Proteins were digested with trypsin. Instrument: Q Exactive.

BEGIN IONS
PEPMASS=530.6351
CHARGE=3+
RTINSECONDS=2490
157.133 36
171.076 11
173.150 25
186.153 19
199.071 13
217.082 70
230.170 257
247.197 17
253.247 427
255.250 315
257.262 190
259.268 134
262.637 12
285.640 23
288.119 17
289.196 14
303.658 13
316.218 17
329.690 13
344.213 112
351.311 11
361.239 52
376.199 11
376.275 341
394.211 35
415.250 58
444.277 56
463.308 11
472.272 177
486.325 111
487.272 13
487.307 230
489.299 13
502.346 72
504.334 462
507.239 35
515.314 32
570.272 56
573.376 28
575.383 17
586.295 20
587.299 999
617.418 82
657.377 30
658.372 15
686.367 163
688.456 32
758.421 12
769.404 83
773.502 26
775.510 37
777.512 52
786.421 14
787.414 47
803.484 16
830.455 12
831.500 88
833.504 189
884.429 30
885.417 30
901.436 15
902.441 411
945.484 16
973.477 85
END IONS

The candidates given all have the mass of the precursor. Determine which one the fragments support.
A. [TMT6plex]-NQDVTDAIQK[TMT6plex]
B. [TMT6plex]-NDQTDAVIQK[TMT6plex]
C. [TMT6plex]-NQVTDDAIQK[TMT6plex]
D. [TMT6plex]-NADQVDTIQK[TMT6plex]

[TMT6plex]-NQDVTDAIQK[TMT6plex], choice A.

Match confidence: 99%
Annotated peaks: 376.275 y1, 504.334 y2, 617.418 y3, 688.456 y4, 803.484 y5, 344.213 b1, 472.272 b2, 587.299 b3, 686.367 b4, 787.414 b5, 902.441 b6, 973.477 b7, 486.325 y2-H2O, 487.307 y2-NH3, 570.272 b3-NH3, 769.404 b5-H2O, 884.429 b6-H2O, 885.417 b6-NH3, 316.218 a1, 444.277 a2, 658.372 a4, 945.484 a7, 199.071 int TD-H2O, 217.082 int TD, 288.119 int TDA, 230.170 intact tag